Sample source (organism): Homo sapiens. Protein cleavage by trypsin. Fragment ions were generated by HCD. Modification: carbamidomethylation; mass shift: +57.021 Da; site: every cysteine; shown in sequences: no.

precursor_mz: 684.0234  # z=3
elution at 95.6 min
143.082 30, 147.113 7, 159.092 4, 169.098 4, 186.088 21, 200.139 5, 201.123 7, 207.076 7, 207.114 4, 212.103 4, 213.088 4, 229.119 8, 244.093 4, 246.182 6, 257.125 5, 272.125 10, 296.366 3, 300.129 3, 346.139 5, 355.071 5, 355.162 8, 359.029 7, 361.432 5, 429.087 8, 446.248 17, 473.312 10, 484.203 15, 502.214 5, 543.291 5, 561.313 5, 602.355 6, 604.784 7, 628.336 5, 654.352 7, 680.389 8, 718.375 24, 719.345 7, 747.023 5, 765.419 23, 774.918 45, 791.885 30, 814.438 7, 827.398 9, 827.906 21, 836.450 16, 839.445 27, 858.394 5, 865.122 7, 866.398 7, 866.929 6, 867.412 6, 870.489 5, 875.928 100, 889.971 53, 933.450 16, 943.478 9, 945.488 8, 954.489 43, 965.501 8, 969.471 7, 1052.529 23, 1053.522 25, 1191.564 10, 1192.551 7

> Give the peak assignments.
147.11 [y1 +K]; 246.18 [y2 +V]; 473.31 [y4 +NL]; 602.36 [y5 +E]; 765.42 [y6 +Y]; 836.45 [y7 +A]; 965.50 [y8 +E]; 1052.53 [y9 +S]; 654.35 [y11^2+ +RV]; 718.38 [y12^2+ +Q]; 774.92 [y13^2+ +I]; 839.45 [y14^2+ +E]; 889.97 [y15^2+ +T]; 954.49 [y16^2+ +E]; 143.08 [b1 +(carb)-V]; 272.13 [b2 +E]; 502.21 [b4 +TE]; 543.29 [b9^2+]; 945.49 [y16-18^2+]; 355.16 [b3-18]; 484.20 [b4-18]; 943.48 [b16-18^2+]; 244.09 [int EN]

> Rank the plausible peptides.
(carb)-VETEIQRVSEAYENLVK
Confidence: 99%

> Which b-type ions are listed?
b1, b2, b4 and b9.

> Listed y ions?
y1, y2, y4, y5, y6, y7, y8, y9, y11, y12, y13, y14, y15 and y16.

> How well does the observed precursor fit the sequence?
The m/z calculates to 684.0199, so the error is +5.1 ppm.

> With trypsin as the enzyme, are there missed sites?
Missed after R7; count 1.